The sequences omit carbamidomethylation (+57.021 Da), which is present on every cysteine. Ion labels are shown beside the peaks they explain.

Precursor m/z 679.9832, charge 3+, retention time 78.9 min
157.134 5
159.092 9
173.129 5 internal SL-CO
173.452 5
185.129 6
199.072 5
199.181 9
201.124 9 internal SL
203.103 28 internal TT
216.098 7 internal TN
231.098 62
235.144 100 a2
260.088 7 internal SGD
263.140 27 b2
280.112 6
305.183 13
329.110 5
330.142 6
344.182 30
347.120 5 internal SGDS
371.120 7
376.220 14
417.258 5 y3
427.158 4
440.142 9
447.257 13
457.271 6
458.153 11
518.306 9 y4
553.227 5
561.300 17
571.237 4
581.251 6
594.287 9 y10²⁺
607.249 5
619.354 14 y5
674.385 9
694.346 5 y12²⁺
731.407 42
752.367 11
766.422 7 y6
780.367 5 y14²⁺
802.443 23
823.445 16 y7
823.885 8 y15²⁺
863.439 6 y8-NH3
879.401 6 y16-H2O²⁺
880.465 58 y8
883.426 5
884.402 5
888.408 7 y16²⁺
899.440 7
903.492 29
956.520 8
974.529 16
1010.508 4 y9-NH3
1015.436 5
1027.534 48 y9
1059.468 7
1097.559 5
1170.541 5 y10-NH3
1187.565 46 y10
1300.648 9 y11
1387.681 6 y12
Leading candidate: YVESGDSLCFGGFTTNRK
Conf.: firm, 99%
Modified residues: only the fixed ones | Formula: C88H132N24O30S | Explained intensity: 51% | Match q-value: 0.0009 | Protein match: Glutaconate CoA-transferase subunit A (gctA, D5RC25) | Organism: Fusobacterium nucleatum | Order not fixed by the main ion series: Y1-V2, G5-D6, N16-K18

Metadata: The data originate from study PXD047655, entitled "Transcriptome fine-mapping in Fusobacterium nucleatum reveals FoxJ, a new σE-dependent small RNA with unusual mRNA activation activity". Sample species: Fusobacterium nucleatum subsp. nucleatum ATCC 23726. Sample details: strain: ATCC 23726; material: cells; genome: NZ_CP028109.1. The peptides come from proteins digested with trypsin. Fragmentation by HCD; spectra measured on Orbitrap Fusion.